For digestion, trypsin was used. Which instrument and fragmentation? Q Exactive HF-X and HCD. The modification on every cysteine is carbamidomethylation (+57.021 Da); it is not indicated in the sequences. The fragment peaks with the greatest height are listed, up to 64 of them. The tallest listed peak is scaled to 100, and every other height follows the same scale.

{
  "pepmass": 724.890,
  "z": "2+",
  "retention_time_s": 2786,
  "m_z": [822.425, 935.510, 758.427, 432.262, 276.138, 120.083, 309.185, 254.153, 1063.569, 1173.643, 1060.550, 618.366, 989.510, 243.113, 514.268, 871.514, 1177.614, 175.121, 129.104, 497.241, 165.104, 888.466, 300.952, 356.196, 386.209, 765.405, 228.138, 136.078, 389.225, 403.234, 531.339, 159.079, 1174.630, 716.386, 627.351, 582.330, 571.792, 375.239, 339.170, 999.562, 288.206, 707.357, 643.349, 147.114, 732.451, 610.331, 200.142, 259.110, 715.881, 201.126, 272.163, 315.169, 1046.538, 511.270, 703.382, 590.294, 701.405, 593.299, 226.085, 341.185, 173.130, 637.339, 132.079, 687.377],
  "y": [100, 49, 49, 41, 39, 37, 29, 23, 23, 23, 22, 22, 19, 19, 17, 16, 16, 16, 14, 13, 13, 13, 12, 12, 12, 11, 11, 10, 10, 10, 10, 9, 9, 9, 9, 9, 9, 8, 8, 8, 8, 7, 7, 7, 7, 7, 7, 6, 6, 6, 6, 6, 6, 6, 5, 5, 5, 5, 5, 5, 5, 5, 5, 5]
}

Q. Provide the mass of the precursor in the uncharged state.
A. The expression (m/z − 1.00728) × 2 evaluates to 1447.765 Da.

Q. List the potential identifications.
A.
1. ASLNQLGM[Oxidation]SVGSLR - 99%

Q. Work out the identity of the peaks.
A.
175.12  y(1)
288.21  y(2)
375.24  y(3)
432.26  y(4)
618.37  y(6)
765.41  y(7)
822.43  y(8)
935.51  y(9)
1063.57  y(10)
1177.61  y(11)
159.08  b(2)
272.16  b(3)
386.21  b(4)
514.27  b(5)
627.35  b(6)
701.41  y(7)-CH4SO
758.43  y(8)-CH4SO
871.51  y(9)-CH4SO
1046.54  y(10)-NH3
637.34  y(12)-NH3^2
254.15  b(3)-H2O
497.24  b(5)-NH3
610.33  b(6)-NH3
715.88  p-H2O^2
173.13  SL-CO internal
200.14  LN-CO internal
201.13  SL internal
228.14  LN internal
243.11  NQ internal
315.17  SLN internal
356.20  LNQ internal
716.39  p-H2O^2 iso1

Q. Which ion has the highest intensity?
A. m/z 822.425 is labelled y(8), which refers to the last 8 residues (GMSVGSLR), charge 1+.

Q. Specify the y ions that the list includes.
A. y1, y2, y3, y4, y6, y7, y8, y9, y10 and y11.